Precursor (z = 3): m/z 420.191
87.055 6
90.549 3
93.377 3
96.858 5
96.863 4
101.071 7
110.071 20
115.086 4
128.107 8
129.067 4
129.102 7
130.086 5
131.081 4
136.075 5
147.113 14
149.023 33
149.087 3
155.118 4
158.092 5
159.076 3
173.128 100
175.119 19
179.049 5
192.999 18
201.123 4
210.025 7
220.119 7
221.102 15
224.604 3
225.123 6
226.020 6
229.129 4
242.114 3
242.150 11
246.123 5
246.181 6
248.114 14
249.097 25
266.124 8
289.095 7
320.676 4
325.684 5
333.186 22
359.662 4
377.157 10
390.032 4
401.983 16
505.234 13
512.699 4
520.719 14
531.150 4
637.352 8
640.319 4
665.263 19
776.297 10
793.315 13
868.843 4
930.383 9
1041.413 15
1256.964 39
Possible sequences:
  SIQHQC[+57.0215]GDSAR: high, 99%
Modified residues: carbamidomethylation on C6
Molecular formula: C48H79N19O19S
Theoretical neutral mass: 1257.5520 Da
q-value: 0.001
Species: Mus musculus
Stretches of unproven order: S1-I2, G7-D8, S9-A10
Interpreted peaks: 101.071 -> Q immonium; 110.071 -> H immonium; 131.081 -> SA-CO internal; 158.092 -> y1-NH3; 159.076 -> SA internal; 173.128 -> a2; 175.119 -> y1; 201.123 -> b2; 229.129 -> y2-NH3; 242.150 -> IQ internal; 266.124 -> QH internal; 289.095 -> QC[+57.0215] internal; 333.186 -> y3; 505.234 -> y5; 520.719 -> y9-H2O++; 665.263 -> y6; 776.297 -> y7-NH3; 793.315 -> y7; 930.383 -> y8; 1041.413 -> y9-NH3

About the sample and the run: Taxonomy: Mus musculus. Sample details: strain: C57BL/6J; material: testis; time: 8 weeks of age; extract: calmodulin immunoprecipitation eluate. Proteins were proteolysed with trypsin. Acquisition instrument: Q Exactive HF. Peaks come from MaxQuant's processed lists, in which most multiply charged fragments are given as 1+.